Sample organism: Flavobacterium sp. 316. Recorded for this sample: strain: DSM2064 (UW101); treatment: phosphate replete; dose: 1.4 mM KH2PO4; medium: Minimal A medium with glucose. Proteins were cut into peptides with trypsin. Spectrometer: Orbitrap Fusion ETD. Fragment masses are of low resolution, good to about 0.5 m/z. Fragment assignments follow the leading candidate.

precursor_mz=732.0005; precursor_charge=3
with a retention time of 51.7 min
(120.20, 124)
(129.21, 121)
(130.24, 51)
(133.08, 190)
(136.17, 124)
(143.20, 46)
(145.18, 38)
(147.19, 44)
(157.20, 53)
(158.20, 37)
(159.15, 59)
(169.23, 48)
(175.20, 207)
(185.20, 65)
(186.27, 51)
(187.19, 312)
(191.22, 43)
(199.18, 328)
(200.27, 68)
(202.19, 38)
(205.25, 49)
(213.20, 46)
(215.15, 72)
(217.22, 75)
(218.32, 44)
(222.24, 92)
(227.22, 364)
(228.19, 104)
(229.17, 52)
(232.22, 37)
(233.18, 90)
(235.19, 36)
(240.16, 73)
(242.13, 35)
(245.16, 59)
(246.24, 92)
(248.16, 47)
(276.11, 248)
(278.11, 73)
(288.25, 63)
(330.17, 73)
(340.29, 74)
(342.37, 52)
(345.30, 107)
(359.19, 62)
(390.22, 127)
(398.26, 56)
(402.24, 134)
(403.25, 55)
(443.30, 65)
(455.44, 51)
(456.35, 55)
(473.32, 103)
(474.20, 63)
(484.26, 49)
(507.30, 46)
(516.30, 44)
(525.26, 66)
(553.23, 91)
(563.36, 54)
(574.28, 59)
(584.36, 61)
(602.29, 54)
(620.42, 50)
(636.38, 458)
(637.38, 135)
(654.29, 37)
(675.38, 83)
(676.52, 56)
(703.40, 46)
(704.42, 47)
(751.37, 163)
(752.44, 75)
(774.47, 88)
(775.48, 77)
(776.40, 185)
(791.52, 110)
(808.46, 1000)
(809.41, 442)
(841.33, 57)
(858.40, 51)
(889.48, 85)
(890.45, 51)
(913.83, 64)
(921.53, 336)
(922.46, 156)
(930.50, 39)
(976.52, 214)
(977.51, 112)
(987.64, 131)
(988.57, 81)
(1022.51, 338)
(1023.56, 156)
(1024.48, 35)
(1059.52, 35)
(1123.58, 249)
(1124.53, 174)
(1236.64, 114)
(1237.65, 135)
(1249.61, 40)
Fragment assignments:
808.46: y7+
636.38: y5+
809.41: y7+ isotope
1022.51: y9+
921.53: y8+
276.11: b2+
175.20: y1+
751.37: y6+
922.46: y8+ isotope
1023.56: y9+ isotope
390.22: b3+
120.20: imm. F
136.17: imm. Y
473.32: y4+
246.24: y2+
553.23: b4+
752.44: y6+ isotope
525.26: a4+
359.19: y3+
841.33: b7-NH3+
456.35: y4-NH3+
157.20: y1-H2O+
858.40: b7+
248.16: a2+
1249.61: y12+
654.29: b5+
1059.52: b10+
Peptide call: DC(cam)NYTGFSGGLTIGDYNLAR - 99%
Calculated mass: 2192.9797 Da | Mass error: -0.0 ppm | Intensity explained: 43% | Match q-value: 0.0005 | Residues whose order the peaks leave open: D1-C2, G6-F7